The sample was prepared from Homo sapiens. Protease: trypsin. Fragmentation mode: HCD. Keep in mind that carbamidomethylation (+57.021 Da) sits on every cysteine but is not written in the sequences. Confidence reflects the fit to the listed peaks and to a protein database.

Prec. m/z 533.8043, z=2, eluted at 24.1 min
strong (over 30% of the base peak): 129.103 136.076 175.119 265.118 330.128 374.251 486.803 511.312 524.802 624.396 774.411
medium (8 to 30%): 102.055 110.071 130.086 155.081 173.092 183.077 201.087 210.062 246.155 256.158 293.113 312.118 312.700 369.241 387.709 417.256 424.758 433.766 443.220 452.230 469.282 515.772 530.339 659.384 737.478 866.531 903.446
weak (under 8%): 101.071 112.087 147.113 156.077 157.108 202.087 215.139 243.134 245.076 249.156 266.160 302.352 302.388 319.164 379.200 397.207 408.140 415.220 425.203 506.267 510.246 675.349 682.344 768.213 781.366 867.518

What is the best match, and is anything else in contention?
1. EAEILHKAR, probability 0.99

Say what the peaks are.
102.055 [a1], 110.071 [imm H], 112.087 [imm R-NH3], 157.108 [y1-H2O], 173.092 [a2], 175.119 [y1], 183.077 [b2-H2O], 201.087 [b2], 215.139 [int. EI-CO], 243.134 [int. EI], 246.155 [y2], 256.158 [y4²⁺], 266.160 [int. HK], 312.118 [b3-H2O], 312.700 [y5²⁺], 330.128 [b3], 369.241 [y6²⁺], 374.251 [y3], 415.220 [a4], 424.758 [y7-H2O²⁺], 425.203 [b4-H2O], 433.766 [y7²⁺], 443.220 [b4], 469.282 [y8²⁺], 511.312 [y4], 524.802 [p-H2O²⁺], 624.396 [y5], 675.349 [b6-H2O], 737.478 [y6], 866.531 [y7]

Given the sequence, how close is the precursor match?
The theoretical value, m/z 533.8038, yields a relative error of +0.9 ppm.

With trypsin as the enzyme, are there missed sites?
Total missed: 1 (after K7).

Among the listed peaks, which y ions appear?
y1, y2, y3, y4, y5, y6, y7 and y8.